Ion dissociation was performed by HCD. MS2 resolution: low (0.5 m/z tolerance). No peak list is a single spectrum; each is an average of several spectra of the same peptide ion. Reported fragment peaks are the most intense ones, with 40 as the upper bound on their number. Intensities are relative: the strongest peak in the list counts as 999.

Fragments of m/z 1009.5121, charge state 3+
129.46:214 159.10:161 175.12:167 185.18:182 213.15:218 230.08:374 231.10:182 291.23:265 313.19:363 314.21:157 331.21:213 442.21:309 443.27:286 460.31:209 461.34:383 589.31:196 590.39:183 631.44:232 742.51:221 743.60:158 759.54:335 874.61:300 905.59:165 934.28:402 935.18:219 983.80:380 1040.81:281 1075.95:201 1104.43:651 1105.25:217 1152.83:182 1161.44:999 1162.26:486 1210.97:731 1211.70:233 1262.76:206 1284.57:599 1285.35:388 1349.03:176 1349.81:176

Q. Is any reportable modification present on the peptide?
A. No reportable modification.

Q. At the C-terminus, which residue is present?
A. Residue: lysine (K).

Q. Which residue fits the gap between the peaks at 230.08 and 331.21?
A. Spacing 101.13 -> threonine (T), residue mass 101.05.

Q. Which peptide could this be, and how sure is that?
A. DNTEFVNGAIVGDRYIFQLDQGLGIGSK, probability 99%

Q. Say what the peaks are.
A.
b2-NH3+ 213.15
b2+ 230.08
y3+ 291.23
b3-H2O+ 313.19
b3+ 331.21
b4-H2O+ 442.21
b4+ 460.31
y5+ 461.34
b5-H2O+ 589.31
y7+ 631.44
y8-NH3+ 742.51
y8+ 759.54
y9+ 874.61
y16++ 905.59
y17++ 934.28
y18++ 983.80
y20++ 1075.95
y21++ 1104.43
y22++ 1161.44
y23++ 1210.97
y12+ 1262.76
y24++ 1284.57
y25++ 1349.03

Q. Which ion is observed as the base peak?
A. At m/z 1161.44 the ion is y22++, which denotes the last 22 residues (NGAIVGDRYIFQLDQGLGIGSK), charge 2+.

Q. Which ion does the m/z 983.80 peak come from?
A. The m/z 983.80 peak is y18++, meaning the last 18 residues (VGDRYIFQLDQGLGIGSK), charge 2+.

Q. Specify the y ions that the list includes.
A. y3, y5, y7, y8, y9, y12, y16, y17, y18, y20, y21, y22, y23, y24 and y25.

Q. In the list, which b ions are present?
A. b2, b3 and b4.